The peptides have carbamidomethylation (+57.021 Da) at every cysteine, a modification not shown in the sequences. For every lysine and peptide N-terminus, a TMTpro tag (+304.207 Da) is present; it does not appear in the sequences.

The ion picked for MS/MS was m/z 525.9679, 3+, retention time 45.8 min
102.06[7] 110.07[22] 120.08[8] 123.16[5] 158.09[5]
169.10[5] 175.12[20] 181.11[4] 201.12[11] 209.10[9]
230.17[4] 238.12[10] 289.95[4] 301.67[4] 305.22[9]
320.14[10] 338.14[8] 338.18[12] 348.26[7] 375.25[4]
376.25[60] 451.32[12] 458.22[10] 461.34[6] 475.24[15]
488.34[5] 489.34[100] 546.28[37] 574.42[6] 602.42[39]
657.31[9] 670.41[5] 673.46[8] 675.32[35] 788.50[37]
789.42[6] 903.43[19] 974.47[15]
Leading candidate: ALLADIEAHYR, 99%
Monoisotopic mass: 1574.8741 Da
Precursor error: +4.9 ppm
Explained intensity: 84%
Backbone bonds with an ion: 10 of 10
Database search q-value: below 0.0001
Species: Mus musculus
Measured neutral mass: 1574.882 Da
Residues the ladder does not order: none
Annotated peaks: imm E (102.06), imm H (110.07), y1-NH3 (158.09), y1 (175.12), internal AH (209.10), y3++ (238.12), cleaved tag (305.22), y2 (338.18), a1 (348.26), b1 (376.25), y3-NH3 (458.22), a2 (461.34), y3 (475.24), b2 (489.34), y4 (546.28), a3 (574.42), b3 (602.42), y5-H2O (657.31), b4 (673.46), y5 (675.32), b5 (788.50), y7 (903.43), y8 (974.47)

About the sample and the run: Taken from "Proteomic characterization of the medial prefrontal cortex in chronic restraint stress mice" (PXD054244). The sample under study is from Mus musculus. Conditions of this sample: material: medial prefrontal cortex. The digest was prepared with trypsin. The data come from Orbitrap Fusion Lumos.